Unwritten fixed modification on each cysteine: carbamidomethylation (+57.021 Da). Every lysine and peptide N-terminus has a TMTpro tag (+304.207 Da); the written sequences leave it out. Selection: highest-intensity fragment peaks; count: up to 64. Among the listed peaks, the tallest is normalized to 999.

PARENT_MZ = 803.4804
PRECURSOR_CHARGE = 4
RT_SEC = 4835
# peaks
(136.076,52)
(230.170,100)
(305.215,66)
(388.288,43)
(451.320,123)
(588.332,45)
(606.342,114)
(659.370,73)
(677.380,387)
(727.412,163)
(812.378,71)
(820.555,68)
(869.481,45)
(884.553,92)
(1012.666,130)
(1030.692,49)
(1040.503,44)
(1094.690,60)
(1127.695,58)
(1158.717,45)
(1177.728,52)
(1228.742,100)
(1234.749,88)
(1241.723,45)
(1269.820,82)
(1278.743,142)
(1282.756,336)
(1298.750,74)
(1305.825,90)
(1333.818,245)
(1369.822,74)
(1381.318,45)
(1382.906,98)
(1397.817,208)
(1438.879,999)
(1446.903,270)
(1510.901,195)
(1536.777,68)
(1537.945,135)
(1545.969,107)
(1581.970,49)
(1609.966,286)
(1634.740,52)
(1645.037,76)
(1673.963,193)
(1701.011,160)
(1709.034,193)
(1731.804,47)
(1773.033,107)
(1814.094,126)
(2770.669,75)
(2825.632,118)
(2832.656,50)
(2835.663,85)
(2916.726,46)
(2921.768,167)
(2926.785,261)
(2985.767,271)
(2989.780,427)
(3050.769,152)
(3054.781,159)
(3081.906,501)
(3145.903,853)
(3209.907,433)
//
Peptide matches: {"M(+15.99)KPLM(+15.99)GVIYVPLTDKEK": "99%"}
Formula: C122[13C]28H252N24[15N]8O38S2
Precursor error: +0.3 ppm
Matched intensity: 46%
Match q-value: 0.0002
Observed mass: 3209.892 Da
Residues whose order the peaks leave open: M1-K2, P3-L4, P11-L12, K15-E16
Ions assigned: imm(Y) (136.076); whole tag (305.215); y1 (451.320); internal DKE-H2O (659.370); internal DKE (677.380); b2-CH4SO (820.555); b2 (884.553); y3 (1012.666); b4-CH4SO (1030.692); b4 (1094.690); y4 (1127.695); b5-CH4SO (1177.728); y5 (1228.742); b6-CH4SO (1234.749); b5 (1241.723); b6 (1298.750); b7-CH4SO (1333.818); a7 (1369.822); b7 (1397.817); y7 (1438.879); b8-CH4SO (1446.903); b8 (1510.901); y8 (1537.945); b9-CH4SO (1609.966); b9 (1673.963); y9 (1701.011); b10-CH4SO (1709.034); b10 (1773.033); y10 (1814.094)

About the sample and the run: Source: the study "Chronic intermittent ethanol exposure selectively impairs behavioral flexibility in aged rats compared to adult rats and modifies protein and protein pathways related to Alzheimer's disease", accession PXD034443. The sample was sourced from Rattus norvegicus. Conditions of this sample: material: hippocampus; time: young adult (8 weeks old at start); tmt mix: ethanol gavage and water gavage rats; fraction: 3. The protease used was trypsin. Acquisition was done on Q Exactive HF.